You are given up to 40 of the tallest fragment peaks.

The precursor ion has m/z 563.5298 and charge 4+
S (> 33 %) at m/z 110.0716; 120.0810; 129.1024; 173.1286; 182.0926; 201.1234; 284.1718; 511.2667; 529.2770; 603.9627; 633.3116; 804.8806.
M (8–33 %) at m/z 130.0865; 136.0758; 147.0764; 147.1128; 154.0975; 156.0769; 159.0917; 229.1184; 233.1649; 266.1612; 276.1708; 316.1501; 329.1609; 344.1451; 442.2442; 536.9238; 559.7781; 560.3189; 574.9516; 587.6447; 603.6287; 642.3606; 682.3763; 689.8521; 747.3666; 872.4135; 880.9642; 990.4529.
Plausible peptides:
1) (pyro)-QAFLSIDDIFKEDADYLHK: near certain
Calculated monoisotopic mass: 2250.0845 Da
Mass error: +2.5 ppm
From protein: Peptidoglycan-N-acetylmuramic acid deacetylase PdaC (pdaC, O34798)
Position in protein: 150-168
Species: Bacillus subtilis
Neutral mass: 2250.090 Da
Residues the ladder does not order: Q1-L4, S5-I6, E12-D15, Y16-L17
Fragment matches: 110.0716 = Imm-H | 120.0810 = Imm-F | 129.1024 = y1-H2O | 130.0865 = y1-NH3 | 136.0758 = Imm-Y | 147.1128 = y1 | 173.1286 = int LS-CO | 201.1234 = int LS | 229.1184 = int ID | 266.1612 = y2-H2O | 276.1708 = int FK | 284.1718 = y2 | 316.1501 = int SID | 344.1451 = int IDD | 536.9238 = y13^3 | 559.7781 = y9^2 | 560.3189 = y4 | 603.6287 = y15^3 | 603.9627 = y15^3 M+1 | 633.3116 = y10^2 | 689.8521 = y11^2 | 747.3666 = y12^2 | 804.8806 = y13^2 | 990.4529 = y8

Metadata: Species: Bacillus subtilis subsp. subtilis str. 168. Sample details: strain: 168; material: cell debris (insoluble fraction); treatment: in-cell crosslinking with DSSO; fraction: SCX 8. Digestion enzyme: trypsin. MS instrument: Q Exactive HF.